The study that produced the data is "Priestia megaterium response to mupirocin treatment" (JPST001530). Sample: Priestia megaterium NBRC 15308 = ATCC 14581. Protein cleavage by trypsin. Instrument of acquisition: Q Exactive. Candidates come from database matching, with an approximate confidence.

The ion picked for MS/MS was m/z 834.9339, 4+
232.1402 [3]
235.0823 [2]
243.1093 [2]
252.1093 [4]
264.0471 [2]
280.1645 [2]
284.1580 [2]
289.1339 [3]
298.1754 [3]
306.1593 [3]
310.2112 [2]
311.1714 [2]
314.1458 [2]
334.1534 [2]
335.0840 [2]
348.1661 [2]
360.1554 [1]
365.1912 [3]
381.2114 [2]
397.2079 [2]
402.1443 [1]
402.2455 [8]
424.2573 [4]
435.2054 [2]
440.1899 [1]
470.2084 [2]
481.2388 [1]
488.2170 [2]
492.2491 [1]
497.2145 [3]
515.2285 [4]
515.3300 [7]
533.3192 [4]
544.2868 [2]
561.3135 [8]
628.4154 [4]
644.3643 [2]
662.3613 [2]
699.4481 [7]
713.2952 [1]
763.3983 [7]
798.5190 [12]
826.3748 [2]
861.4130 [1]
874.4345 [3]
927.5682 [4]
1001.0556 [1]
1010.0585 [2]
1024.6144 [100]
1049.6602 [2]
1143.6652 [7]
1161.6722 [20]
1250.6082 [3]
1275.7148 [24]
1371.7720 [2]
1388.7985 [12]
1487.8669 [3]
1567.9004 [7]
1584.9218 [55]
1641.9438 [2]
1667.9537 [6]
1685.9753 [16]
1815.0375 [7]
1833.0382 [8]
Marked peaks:
y2 232.1402
GGQ internal 243.1093
NH internal 252.1093
TPV-H2O internal 280.1645
TPV internal 298.1754
WF-CO internal 306.1593
PVI internal 310.2112
AGGQ internal 314.1458
WF internal 334.1534
INH internal 365.1912
PEVA internal 397.2079
b5-H2O 402.1443
y4 402.2455
PVIN internal 424.2573
WFT internal 435.2054
b6-H2O 515.2285
y5 515.3300
PVINH internal 561.3135
y6 628.4154
y7 699.4481
y8 798.5190
b9 861.4130
y9 927.5682
y18-H2O++ 1001.0556
y18++ 1010.0585
y10 1024.6144
y11-H2O 1143.6652
y11 1161.6722
y12 1275.7148
y13-NH3 1371.7720
y13 1388.7985
y14 1487.8669
y15-NH3 1567.9004
y15 1584.9218
y16-H2O 1667.9537
y16 1685.9753
y17-H2O 1815.0375
y17 1833.0382
Proposed sequence: GASCTITNIGSAGGQWFTPVINHPEVAILGIGR (confidence 99%)
Modifications: none | Calculated monoisotopic mass: 3335.7085 Da | Error: -0.6 ppm | Intensity explained: 86% | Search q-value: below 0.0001 | Protein match: Dihydrolipoamide acetyltransferase component of pyruvate dehydrogenase complex (pdhC, A0A0B6AUJ8) | Position in protein: 346-378 | Species: Priestia megaterium